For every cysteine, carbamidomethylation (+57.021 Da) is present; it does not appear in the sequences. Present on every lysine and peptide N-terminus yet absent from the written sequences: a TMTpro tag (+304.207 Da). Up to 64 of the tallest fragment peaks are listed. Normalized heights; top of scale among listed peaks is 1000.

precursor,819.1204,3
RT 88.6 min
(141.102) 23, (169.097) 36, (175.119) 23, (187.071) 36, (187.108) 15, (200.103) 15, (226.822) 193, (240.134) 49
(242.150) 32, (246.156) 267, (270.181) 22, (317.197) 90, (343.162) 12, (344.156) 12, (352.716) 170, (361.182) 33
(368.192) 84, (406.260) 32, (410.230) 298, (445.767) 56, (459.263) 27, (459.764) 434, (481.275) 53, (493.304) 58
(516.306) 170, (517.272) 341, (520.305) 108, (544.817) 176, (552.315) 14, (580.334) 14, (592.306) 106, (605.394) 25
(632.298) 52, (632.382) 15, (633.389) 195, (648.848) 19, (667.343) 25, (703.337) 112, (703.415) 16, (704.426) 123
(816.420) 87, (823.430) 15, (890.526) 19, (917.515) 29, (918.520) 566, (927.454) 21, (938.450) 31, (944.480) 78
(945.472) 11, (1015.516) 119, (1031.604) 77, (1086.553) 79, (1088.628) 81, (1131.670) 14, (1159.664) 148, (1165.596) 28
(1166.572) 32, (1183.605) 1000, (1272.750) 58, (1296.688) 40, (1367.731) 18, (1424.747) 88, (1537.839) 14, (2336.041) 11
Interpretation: TGGLADVIGALPAAQIADGVDAR (secure)
Mods: only the fixed ones
Chemical formula: C100[13C]7H180N28[15N]2O35
Backbone bonds with an ion: 19 of 22
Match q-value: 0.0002
Order not fixed by the main ion series: D6-V7, G19-V20
Fragment matches:
(141.102) 23 "internal PA-CO", (169.097) 36 "internal PA", (175.119) 23 "y_1", (187.071) 36 "internal AD", (187.108) 15 "n/a", (200.103) 15 "internal AQ", (226.822) 193 "n/a", (240.134) 49 "internal PAA"
(242.150) 32 "internal QI", (246.156) 267 "y_2", (270.181) 22 "internal VIG", (317.197) 90 "n/a", (343.162) 12 "y_7-H2O++", (344.156) 12 "y_3-NH3", (352.716) 170 "n/a", (361.182) 33 "y_3"
(368.192) 84 "internal PAAQ", (406.260) 32 "b_1", (410.230) 298 "n/a", (445.767) 56 "n/a", (459.263) 27 "n/a", (459.764) 434 "n/a", (481.275) 53 "internal PAAQI", (493.304) 58 "n/a"
(516.306) 170 "n/a", (517.272) 341 "y_5", (520.305) 108 "b_3", (544.817) 176 "n/a", (552.315) 14 "internal PAAQIA", (580.334) 14 "n/a", (592.306) 106 "y_12++", (605.394) 25 "a_4"
(632.298) 52 "y_6", (632.382) 15 "n/a", (633.389) 195 "b_4", (648.848) 19 "y_13++", (667.343) 25 "n/a", (703.337) 112 "y_7", (703.415) 16 "n/a", (704.426) 123 "b_5"
(816.420) 87 "y_8", (823.430) 15 "n/a", (890.526) 19 "a_7", (917.515) 29 "n/a", (918.520) 566 "b_7", (927.454) 21 "y_9-NH3", (938.450) 31 "n/a", (944.480) 78 "y_9"
(945.472) 11 "n/a", (1015.516) 119 "y_10", (1031.604) 77 "b_8", (1086.553) 79 "y_11", (1088.628) 81 "b_9", (1131.670) 14 "a_10", (1159.664) 148 "b_10", (1165.596) 28 "y_12-H2O"
(1166.572) 32 "y_12-NH3", (1183.605) 1000 "y_12", (1272.750) 58 "b_11", (1296.688) 40 "y_13", (1367.731) 18 "y_14", (1424.747) 88 "y_15", (1537.839) 14 "y_16", (2336.041) 11 "n/a"

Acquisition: Proteins were proteolysed with trypsin. Tandem mass spectra were obtained on Orbitrap Fusion Lumos.